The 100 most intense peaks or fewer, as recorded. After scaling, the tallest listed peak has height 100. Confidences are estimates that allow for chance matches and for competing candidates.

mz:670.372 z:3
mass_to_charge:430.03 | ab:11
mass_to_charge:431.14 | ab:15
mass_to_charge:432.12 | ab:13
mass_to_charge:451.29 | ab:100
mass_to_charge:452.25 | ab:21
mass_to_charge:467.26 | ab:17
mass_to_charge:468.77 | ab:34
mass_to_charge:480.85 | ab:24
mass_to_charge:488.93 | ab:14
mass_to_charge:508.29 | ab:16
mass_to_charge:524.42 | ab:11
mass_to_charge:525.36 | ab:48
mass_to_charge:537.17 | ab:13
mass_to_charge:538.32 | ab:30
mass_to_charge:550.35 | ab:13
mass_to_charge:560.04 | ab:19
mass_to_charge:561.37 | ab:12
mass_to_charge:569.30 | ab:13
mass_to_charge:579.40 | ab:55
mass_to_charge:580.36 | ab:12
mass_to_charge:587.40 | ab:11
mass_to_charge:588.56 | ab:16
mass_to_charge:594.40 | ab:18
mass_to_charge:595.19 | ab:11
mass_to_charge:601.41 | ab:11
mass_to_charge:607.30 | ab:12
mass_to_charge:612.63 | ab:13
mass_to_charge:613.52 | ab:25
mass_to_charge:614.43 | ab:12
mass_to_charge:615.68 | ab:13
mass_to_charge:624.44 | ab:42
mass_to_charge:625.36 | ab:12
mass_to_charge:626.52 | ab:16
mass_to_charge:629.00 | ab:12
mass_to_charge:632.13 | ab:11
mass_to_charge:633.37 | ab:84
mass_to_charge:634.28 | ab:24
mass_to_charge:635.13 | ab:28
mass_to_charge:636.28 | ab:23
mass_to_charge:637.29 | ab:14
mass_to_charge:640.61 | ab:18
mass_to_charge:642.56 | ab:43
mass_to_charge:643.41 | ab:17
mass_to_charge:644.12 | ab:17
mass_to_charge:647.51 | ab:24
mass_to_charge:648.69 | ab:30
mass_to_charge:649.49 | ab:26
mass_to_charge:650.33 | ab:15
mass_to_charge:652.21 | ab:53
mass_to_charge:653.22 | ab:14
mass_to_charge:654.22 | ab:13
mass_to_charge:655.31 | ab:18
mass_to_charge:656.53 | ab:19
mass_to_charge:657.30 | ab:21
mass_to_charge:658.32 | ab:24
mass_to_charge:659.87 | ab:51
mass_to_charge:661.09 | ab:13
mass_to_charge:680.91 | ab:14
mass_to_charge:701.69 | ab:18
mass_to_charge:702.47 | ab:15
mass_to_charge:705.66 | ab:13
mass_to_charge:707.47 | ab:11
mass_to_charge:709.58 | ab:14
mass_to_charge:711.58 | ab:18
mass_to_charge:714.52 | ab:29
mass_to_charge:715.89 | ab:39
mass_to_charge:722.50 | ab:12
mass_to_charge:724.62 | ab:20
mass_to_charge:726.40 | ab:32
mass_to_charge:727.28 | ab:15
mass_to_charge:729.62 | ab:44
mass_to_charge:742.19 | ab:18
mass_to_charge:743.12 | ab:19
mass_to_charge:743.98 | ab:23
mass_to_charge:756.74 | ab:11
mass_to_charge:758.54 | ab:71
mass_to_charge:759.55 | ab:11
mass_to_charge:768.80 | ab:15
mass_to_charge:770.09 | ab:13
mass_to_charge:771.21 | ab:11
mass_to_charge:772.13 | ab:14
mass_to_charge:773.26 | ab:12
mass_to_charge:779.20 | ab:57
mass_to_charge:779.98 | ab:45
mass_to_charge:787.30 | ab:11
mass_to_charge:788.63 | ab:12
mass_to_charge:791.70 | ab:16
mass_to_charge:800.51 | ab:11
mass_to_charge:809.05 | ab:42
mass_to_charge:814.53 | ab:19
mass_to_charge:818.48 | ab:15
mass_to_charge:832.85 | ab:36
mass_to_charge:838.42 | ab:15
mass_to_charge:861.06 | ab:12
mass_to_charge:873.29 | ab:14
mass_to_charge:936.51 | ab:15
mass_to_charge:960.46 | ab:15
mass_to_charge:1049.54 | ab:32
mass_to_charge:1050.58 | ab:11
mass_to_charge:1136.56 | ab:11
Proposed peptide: [TMTpro]-ELQNFLSM[Oxidation]FQK[TMTpro] (confidence 99%)
Modified residues: a TMTpro tag on the N-terminus, oxidation on M8 and a TMTpro tag on K11; Formula: C79[13C]14H147N17[15N]4O25S; Bond coverage: 7 of 10; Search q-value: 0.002; Measured neutral mass: 2008.094 Da; Order not shown by the fragments: L2-F5
Fragment assignments: {"451.29": "y1", "452.25": "y1 iso1", "468.77": "b5(2+)", "480.85": "y5(2+)", "525.36": "b6(2+)", "579.40": "y2", "580.36": "y2 iso1", "633.37": "b8-H2O(2+)", "642.56": "b8(2+)", "715.89": "b9(2+)", "726.40": "y3", "727.28": "y3 iso1", "788.63": "y10(2+)", "936.51": "b5", "960.46": "y5", "1049.54": "b6", "1050.58": "b6 iso1", "1136.56": "b7"}

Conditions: The sample was taken from Homo sapiens. The sample: material: retina (macular punch inferior to fovea); mixed in multiplex: post-mortem interval 12 h and 18 h, 7 donors; fraction: high pH fraction 35% acetonitrile. The protease here was trypsin. The instrument in this experiment was Orbitrap Eclipse; ions were fragmented by CID. Low-resolution MS/MS; allow 0.5 m/z on fragment masses.